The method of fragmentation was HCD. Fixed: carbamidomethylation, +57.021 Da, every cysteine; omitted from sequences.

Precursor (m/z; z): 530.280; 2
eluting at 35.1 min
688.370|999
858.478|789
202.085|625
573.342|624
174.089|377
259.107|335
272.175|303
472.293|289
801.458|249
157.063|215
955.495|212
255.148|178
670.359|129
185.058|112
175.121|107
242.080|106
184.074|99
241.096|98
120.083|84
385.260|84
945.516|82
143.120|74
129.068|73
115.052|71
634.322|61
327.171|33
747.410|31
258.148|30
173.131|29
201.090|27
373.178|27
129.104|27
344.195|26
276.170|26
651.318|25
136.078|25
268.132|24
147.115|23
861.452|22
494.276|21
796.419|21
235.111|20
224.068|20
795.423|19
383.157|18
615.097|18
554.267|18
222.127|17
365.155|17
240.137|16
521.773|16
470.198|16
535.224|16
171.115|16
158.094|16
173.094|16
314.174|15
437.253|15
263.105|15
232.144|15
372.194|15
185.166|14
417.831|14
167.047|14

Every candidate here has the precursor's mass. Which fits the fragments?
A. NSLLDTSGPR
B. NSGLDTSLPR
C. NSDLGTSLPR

B

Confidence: secure, 99%
Assignments:
143.12 internal-GL-CO
158.09 y1-NH3
171.12 internal-GL
174.09 a2
175.12 y1
184.07 b2-H2O
185.06 b2-NH3
202.09 b2
240.14 internal-SGL-H2O
241.10 b3-H2O
242.08 b3-NH3
255.15 y2-NH3
258.15 internal-SGL
259.11 b3
272.18 y2
344.20 a4
372.19 b4
373.18 internal-SGLD
385.26 y3
470.20 b5-NH3
472.29 y4
521.77 p-NH3^2
573.34 y5
670.36 y6-H2O
688.37 y6
801.46 y7
858.48 y8
945.52 y9